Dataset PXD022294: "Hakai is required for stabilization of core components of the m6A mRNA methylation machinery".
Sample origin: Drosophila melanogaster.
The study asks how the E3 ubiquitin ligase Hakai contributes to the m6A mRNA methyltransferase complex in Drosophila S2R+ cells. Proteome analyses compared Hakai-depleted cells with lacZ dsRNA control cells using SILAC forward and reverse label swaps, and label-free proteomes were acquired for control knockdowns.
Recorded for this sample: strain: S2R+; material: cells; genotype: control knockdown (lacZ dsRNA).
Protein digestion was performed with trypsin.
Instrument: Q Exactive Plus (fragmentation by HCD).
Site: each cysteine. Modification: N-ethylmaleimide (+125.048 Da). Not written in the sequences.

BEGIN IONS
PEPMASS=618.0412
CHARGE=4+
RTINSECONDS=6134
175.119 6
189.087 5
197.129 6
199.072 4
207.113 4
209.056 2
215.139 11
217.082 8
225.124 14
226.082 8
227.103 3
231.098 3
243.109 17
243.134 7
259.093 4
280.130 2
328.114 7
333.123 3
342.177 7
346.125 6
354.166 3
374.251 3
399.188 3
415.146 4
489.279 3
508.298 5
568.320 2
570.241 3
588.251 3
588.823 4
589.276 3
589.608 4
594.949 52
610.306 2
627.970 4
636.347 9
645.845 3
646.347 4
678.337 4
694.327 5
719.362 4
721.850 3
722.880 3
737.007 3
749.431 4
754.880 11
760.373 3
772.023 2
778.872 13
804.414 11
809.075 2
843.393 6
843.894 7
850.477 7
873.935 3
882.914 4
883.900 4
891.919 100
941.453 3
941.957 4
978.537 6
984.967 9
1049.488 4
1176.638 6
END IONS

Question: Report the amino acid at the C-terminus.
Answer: Arginine [R].

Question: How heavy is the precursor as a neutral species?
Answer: That works out to 2468.136 Da: (m/z − 1.00728) × 4.

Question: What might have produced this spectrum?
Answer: (ac)-LSEESVPENSHYFRDEPHVR
Confidence in the match: high, 85%

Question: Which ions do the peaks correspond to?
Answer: 175.119 (y(1)), 189.087 (int. SE-CO), 197.129 (int. VP), 199.072 (int. SE-H2O), 215.139 (a(2)), 217.082 (int. SE), 225.124 (b(2)-H2O), 227.103 (int. PE), 231.098 (int. EE-CO), 243.134 (b(2)), 259.093 (int. EE), 328.114 (int. SEE-H2O), 346.125 (int. SEE), 354.166 (b(3)-H2O), 508.298 (y(4)), 570.241 (b(5)-H2O), 588.251 (b(5)), 594.949 (y(14)^3), 627.970 (y(15)^3), 678.337 (y(10)^2), 721.850 (y(11)^2), 772.023 (y(19)^3), 778.872 (y(12)^2), 843.393 (y(13)^2), 843.894 (y(13)^2 13C), 882.914 (y(14)-H2O^2), 891.919 (y(14)^2), 941.453 (y(15)^2), 941.957 (y(15)^2 13C), 984.967 (y(16)^2), 1049.488 (y(17)^2)